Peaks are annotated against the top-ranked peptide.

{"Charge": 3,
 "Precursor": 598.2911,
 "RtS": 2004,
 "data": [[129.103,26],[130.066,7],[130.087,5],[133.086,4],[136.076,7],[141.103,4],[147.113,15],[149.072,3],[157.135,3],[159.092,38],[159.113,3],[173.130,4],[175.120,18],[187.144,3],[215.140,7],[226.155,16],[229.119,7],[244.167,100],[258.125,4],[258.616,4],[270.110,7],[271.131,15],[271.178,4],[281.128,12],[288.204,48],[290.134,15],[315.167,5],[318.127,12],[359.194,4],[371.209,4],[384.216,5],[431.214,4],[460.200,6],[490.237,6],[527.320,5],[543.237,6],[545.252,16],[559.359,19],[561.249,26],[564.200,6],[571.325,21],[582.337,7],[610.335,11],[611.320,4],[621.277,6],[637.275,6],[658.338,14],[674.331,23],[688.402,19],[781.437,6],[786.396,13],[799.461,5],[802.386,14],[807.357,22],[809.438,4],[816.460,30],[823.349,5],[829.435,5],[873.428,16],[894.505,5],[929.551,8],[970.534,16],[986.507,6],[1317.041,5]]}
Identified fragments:
* 147.11 = y1
* 244.17 = y2
* 359.19 = y3
* 490.24 = y4
* 621.28 = y5
* 807.36 = y6
* 460.20 = b3
* 561.25 = b4
* 281.13 = b4 2+
* 674.33 = b5
* 802.39 = b6
* 873.43 = b7
* 986.51 = b8
* 129.10 = y1-H2O
* 130.09 = y1-NH3
* 226.16 = y2-H2O
* 658.34 = y11-H2O 2+
* 543.24 = b4-H2O
* 610.34 = b5-CH4SO
* 187.14 = int. TL-CO
* 215.14 = int. TL
* 290.13 = int. WM-CO
* 318.13 = int. WM
* 371.21 = int. AIW
* 431.21 = int. IWM
* 564.20 = int. WMMD
* 159.09 = W immonium
Top candidate: (ac)-RM(ox)NTLQAIWMMDPK
Confidence: 0.85
Alternative assignments: n/a
Mods: acetylation on the N-terminus and oxidation on M2
Monoisotopic mass: 1791.8470 Da
Error: +2.5 ppm
Bonds covered: 11 of 13
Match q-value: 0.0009
Source protein: Heat shock protein 75 kDa, mitochondrial (TRAP1, Q12931)
Location: 291-304
Protein's organism: Homo sapiens
Measured neutral mass: 1791.851 Da

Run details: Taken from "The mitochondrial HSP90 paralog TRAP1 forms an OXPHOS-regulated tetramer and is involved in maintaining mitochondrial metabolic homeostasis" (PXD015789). The sample derives from Homo sapiens. Recorded for this sample: strain: HEK293T; material: mitochondrial lysate pull-down; treatment: bait: TRAP1 wild type. Protease for the digest: trypsin. Acquired on Q Exactive with HCD.